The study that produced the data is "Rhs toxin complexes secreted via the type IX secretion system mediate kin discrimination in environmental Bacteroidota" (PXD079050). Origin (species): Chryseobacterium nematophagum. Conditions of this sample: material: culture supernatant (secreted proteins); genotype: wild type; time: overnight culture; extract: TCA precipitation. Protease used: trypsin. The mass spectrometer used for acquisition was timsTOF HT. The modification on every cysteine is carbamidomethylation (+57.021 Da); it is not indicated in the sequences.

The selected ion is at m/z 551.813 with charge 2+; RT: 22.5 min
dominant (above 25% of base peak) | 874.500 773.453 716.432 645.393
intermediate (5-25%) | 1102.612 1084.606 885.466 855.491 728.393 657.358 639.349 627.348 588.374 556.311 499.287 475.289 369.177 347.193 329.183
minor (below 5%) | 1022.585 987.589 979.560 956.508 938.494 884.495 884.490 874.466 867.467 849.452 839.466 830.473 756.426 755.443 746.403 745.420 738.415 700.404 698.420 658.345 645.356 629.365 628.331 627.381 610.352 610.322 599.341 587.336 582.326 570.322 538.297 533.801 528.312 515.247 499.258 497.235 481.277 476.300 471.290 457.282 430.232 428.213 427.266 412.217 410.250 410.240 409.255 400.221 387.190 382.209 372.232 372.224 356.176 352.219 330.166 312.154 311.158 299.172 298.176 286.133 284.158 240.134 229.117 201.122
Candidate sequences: {"DLTGAGLKEAK": "99%"}
Modified residues: none | Formula: C47H83N13O17 | Theoretical neutral mass: 1101.6030 Da | Explained intensity: 70% | Backbone bonds with an ion: 10 of 10 | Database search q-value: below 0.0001 | Species: Chryseobacterium nematophagum | Order taken from the database: none
Fragment assignments: a2 201.122, b2 229.117, int. GAGL 299.172, b3-H2O 312.154, y3-H2O 329.183, b3 330.166, y3 347.193, b4-H2O 369.177, b4 387.190, y4-H2O 457.282, y4 475.289, b6-H2O 497.235, b6 515.247, y5 588.374, b7-H2O 610.322, y6-H2O 627.381, b7 628.331, y6 645.393, y7-H2O 698.420, y7 716.432, b8-H2O 738.415, y8-H2O 755.443, b8 756.426, y8 773.453, y9 874.500, b9 885.466, b10-H2O 938.494, b10 956.508, y10 987.589, precursor 1102.612